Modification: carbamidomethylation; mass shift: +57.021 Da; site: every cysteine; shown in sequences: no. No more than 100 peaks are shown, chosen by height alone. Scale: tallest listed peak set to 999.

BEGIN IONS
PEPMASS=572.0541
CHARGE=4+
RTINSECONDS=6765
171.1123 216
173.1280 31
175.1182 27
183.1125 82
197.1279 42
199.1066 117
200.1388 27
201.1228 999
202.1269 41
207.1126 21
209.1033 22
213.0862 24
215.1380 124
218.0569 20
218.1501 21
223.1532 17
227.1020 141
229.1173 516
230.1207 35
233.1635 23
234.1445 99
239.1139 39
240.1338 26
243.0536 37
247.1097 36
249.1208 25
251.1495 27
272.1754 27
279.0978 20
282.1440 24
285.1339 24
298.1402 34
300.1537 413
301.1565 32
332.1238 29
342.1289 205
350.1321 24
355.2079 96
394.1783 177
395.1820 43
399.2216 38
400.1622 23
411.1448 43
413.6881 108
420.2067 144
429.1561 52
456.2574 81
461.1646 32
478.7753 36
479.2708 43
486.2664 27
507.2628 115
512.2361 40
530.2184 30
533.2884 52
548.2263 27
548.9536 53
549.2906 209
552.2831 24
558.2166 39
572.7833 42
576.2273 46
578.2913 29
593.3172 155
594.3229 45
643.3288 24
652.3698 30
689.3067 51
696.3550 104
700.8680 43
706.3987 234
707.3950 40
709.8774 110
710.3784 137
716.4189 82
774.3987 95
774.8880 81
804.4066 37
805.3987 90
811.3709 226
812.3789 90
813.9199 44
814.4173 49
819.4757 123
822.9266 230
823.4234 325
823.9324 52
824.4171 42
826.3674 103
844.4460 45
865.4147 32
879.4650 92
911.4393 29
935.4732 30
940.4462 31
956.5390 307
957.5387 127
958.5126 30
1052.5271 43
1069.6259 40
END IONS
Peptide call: DLAVELPEDSFIHILHTHAK
Probability correct: 0.99
Modifications: none | Elemental formula: C104H161N27O31 | Error: +0.9 ppm | Share of listed intensity explained: 63% | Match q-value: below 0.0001 | Protein's organism: Mytilus edulis | Measured neutral mass: 2284.187 Da
Marked peaks: int AV (171.1123); int PE-CO (199.1066); y2-H2O+ (200.1388); a2+ (201.1228); a2+ isotope (202.1269); int HA (209.1033); y2+ (218.1501); int IH-CO (223.1532); int PE (227.1020); b2+ (229.1173); b2+ isotope (230.1207); int HT (239.1139); int IH (251.1495); b3-H2O+ (282.1440); b3+ (300.1537); b3+ isotope (301.1565); int DSF-H2O (332.1238); int PED (342.1289); int DSF (350.1321); y3+ (355.2079); b4+ (399.2216); y4+ (456.2574); y8++ (478.7753); y14+++ (548.9536); int PEDSF (576.2273); y5+ (593.3172); y5+ isotope (594.3229); y11++ (652.3698); y12-H2O++ (700.8680); y6+ (706.3987); y12++ (709.8774); y12++ isotope (710.3784); y13++ (774.3987); y14-H2O++ (813.9199); y14-NH3++ (814.4173); y7+ (819.4757); y14++ (822.9266); y14++ isotope (823.4234); y14++ 2nd isotope (823.9324); y15++ (879.4650); y16-NH3++ (935.4732); y8+ (956.5390); y8+ isotope (957.5387); y9+ (1069.6259)

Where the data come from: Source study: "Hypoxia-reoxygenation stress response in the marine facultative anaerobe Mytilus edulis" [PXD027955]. In terms of species, the sample is from Mytilus edulis. Sample conditions: material: digestive gland mitochondria; extract: phosphoprotein enrichment; treatment: hypoxia-reoxygenation (10 min anoxia, 15 min reoxygenation). The protease here was trypsin. Run on Q Exactive.